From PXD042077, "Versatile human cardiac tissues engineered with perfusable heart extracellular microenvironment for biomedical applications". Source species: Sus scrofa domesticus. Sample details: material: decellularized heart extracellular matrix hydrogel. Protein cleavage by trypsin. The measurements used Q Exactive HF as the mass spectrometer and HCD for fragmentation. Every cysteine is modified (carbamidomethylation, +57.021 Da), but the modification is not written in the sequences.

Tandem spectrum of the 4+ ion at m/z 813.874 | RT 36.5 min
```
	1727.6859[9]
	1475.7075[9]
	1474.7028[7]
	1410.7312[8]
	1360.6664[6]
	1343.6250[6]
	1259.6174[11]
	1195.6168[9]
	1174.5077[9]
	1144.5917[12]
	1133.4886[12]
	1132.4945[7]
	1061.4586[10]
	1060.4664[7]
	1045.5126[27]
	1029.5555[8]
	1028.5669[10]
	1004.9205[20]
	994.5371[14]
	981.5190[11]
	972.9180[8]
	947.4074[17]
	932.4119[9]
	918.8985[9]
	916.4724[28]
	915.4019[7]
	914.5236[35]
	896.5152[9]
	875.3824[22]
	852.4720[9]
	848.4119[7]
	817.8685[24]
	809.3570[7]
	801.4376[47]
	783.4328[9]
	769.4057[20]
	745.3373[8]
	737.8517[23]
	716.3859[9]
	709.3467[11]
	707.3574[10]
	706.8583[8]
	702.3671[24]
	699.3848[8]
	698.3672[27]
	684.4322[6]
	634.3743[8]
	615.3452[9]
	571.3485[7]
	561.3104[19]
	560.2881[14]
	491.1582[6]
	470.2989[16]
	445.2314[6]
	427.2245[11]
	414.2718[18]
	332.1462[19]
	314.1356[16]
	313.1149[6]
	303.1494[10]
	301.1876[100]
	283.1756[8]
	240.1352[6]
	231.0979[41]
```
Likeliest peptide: TETIKEVINSEDGSDCGGTDVEFAHM(ox)LPGK [0.99]
Chemical formula: C135H214N36O53S2
Share of listed intensity explained: 75%
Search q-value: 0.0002
Precursor neutral mass: 3251.467 Da
Peak labels: y3 +PGK 301.1876 | y4 +L 414.2718 | y5 +M(ox) 561.3104 | y6 +H 698.3672 | y7 +A 769.4057 | y8 +F 916.4724 | y9 +E 1045.5126 | y10 +V 1144.5917 | y11 +D 1259.6174 | y12 +T 1360.6664 | y13++ +G 709.3467 | y14 +G 1474.7028 | y14++ 737.8517 | y15++ +C 817.8685 | y16++ +D 875.3824 | y17++ +S 918.8985 | y18++ +G 947.4074 | y19++ +D 1004.9205 | b2 +TE 231.0979 | b3 +T 332.1462 | b4 +I 445.2314 | b6 +KE 702.3671 | b7 +V 801.4376 | b8 +I 914.5236 | b9 +N 1028.5669 | y3-H2O 283.1756 | y8-CH4SO 852.4720 | y9-CH4SO 981.5190 | y11-CH4SO 1195.6168 | y12-NH3 1343.6250 | b3-H2O 314.1356 | b4-H2O 427.2245 | b7-H2O 783.4328 | b8-H2O 896.5152 | internal-IKEV 470.2989 | y14 iso1 1475.7075